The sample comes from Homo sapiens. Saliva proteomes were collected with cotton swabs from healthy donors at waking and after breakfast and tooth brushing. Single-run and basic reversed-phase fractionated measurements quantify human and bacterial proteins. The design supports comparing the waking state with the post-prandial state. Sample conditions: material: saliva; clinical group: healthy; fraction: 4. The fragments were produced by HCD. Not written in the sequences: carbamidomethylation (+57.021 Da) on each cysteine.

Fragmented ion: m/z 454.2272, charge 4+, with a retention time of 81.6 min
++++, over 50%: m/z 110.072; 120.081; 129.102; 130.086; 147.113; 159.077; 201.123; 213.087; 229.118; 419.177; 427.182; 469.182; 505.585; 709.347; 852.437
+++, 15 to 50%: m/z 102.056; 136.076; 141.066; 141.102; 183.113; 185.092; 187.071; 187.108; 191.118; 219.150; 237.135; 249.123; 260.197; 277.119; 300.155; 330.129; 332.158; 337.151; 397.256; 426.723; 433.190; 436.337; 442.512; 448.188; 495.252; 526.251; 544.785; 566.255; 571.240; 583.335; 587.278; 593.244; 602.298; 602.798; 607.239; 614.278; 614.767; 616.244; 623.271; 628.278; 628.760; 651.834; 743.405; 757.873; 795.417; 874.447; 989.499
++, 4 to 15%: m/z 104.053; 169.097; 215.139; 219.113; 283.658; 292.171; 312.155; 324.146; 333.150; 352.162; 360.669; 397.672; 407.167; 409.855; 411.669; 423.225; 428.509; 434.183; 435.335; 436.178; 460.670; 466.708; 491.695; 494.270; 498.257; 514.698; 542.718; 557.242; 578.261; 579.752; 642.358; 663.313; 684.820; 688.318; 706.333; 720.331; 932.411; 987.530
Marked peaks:
147.11 y1 +K
260.20 y2 +L
397.26 y3 +H
583.34 y4 +W
292.17 y4^2+
795.42 y6 +PD
852.44 y7 +G
426.72 y7^2+
989.50 y8 +H
495.25 y8^2+
544.79 y9^2+ +V
602.30 y10^2+ +D
651.83 y11^2+ +V
709.35 y12^2+ +D
757.87 y13^2+ +P
505.59 y13^3+
229.12 b2 +IN[Deamidated]
300.16 b3 +A
129.10 y1-H2O
130.09 y1-NH3
283.66 y4-NH3^2+
201.12 a2
312.16 int(PDV)
330.13 int(DVD)
352.16 int(DVH)
407.17 int(HGPD)
427.18 int(PDVD)
526.25 int(PDVDV)
663.31 int(PDVDVH)
110.07 H immonium
602.80 y10^2+ 13C
Interpretation: IN[Deamidated]APDVDVHGPDWHLK
Confidence: secure
Chemical formula: C82H120N22O25
Monoisotopic mass: 1812.8795 Da
Mass error: +0.1 ppm
Intensity explained: 45%
Backbone bonds with an ion: 13 of 15
Protein's organism: Homo sapiens
Residues whose order the peaks leave open: I1-N2, P11-D12